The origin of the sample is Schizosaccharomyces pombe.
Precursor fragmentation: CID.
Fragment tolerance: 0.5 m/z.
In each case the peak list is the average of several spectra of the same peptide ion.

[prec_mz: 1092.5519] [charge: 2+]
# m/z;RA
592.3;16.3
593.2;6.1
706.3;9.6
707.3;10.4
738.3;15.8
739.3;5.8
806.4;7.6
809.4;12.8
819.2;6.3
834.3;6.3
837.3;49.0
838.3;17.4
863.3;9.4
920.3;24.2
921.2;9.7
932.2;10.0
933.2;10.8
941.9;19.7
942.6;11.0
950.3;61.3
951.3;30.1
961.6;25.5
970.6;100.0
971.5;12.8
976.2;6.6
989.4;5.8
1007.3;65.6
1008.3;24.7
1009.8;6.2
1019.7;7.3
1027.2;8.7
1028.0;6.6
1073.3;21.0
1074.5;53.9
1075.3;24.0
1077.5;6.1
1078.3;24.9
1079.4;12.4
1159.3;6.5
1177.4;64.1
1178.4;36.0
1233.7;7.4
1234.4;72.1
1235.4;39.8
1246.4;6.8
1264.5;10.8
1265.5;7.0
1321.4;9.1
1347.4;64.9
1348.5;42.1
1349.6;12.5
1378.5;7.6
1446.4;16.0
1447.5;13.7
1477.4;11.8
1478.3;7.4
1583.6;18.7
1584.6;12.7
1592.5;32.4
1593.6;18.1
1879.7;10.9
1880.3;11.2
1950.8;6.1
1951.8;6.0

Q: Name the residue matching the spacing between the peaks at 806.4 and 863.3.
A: Observed difference: 56.9. Matching residue: glycine (G). Residue mass: 57.0.

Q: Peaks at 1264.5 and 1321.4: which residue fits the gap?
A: Between the peaks lies a gap of 56.9, matching glycine (G), for which the residue mass is 57.0.

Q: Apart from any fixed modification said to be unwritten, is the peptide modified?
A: No, there is none to report.

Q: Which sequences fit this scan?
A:
1) MIGPSDHVIGAVSGGVDSTVASK [99%]

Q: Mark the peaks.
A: y6 = 592.3, y7 = 707.3, y8 = 806.4, y9 = 863.3, y10 = 920.3, y13 = 1177.4, y14 = 1234.4, y15 = 1347.4, y17 = 1583.6, y20++ = 941.9, y21++ = 970.6, b7 = 738.3, b8 = 837.3, b9 = 950.3, b11 = 1078.3, b13 = 1264.5, b14 = 1321.4, b15 = 1378.5, b17 = 1592.5, b20 = 1879.7, b21 = 1950.8, b8-H2O = 819.2, b9-H2O = 932.2, b13-H2O = 1246.4, y11 or b10 = 1007.3, y6 iso1 = 593.2, b7 iso1 = 739.3, b8 iso1 = 838.3, y10 iso1 = 921.2, b9 iso1 = 951.3, b11 iso1 = 1079.4, y13 iso1 = 1178.4, y14 iso1 = 1235.4, b13 iso1 = 1265.5, y15 iso1 = 1348.5, y17 iso1 = 1584.6, b17 iso1 = 1593.6, b21 iso1 = 1951.8

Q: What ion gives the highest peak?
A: The peak at m/z 970.6 is assigned to y21++, which represents the last 21 residues (GPSDHVIGAVSGGVDSTVASK), charge 2+.